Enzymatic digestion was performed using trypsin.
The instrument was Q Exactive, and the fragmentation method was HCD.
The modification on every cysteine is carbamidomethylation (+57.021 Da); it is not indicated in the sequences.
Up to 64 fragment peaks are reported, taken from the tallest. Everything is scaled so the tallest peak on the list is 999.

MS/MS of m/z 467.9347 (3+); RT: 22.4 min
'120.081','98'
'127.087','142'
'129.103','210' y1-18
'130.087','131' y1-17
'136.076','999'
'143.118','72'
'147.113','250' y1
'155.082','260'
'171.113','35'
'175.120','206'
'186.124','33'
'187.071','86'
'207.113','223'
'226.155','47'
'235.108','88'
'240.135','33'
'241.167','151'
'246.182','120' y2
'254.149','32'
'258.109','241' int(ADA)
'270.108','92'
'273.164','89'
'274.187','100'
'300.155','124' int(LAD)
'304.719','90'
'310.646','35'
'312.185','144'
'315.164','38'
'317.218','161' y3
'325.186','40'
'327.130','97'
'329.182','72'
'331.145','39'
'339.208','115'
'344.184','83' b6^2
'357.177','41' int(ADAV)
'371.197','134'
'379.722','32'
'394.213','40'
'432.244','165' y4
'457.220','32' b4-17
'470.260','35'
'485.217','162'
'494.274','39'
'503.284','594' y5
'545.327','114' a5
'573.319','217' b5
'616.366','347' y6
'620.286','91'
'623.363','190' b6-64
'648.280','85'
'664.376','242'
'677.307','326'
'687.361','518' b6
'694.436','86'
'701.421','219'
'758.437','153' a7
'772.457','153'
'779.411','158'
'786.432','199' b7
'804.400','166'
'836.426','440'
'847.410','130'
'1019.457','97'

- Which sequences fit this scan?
  M(ox)LRGVNVLADAVK 99%

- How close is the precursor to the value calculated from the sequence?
  The computed m/z is 467.9343; the error is therefore +0.9 ppm.

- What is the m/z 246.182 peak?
  The peak at m/z 246.182 is the ion y2, which here means the last 2 residues (VK), charge 1+.

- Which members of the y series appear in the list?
  y1, y2, y3, y4, y5 and y6.

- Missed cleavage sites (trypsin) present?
  1 left uncut: after R3.